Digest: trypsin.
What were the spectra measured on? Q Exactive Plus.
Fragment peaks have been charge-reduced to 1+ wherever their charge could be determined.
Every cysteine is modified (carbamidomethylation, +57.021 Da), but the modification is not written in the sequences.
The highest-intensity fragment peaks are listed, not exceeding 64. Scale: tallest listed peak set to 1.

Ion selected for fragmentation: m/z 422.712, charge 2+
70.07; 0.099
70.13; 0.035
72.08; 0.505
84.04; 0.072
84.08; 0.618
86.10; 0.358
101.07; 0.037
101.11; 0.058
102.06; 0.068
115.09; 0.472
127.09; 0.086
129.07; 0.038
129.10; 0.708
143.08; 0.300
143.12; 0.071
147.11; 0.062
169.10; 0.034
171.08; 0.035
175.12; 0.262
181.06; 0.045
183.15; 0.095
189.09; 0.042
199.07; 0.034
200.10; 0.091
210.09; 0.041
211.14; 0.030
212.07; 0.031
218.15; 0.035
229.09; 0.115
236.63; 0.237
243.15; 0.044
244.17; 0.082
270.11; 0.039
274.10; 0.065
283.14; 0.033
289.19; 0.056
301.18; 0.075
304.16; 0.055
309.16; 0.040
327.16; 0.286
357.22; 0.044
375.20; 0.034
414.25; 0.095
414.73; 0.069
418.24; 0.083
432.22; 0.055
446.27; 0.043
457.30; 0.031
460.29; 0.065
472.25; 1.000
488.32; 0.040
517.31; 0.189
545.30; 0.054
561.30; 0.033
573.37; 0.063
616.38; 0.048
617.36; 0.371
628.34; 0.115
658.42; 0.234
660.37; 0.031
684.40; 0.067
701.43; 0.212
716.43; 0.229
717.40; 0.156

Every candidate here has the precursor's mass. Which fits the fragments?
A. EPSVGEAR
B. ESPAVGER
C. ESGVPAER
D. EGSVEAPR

Choice C (ESGVPAER).

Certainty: 0.99
Annotation:
  70.07 immonium P
  72.08 immonium V
  84.04 immonium E-H2O
  102.06 a1
  175.12 y1
  189.09 a2
  199.07 b2-H2O
  236.63 y4++
  274.10 b3
  304.16 y2
  375.20 y3
  472.25 y4
  628.34 y6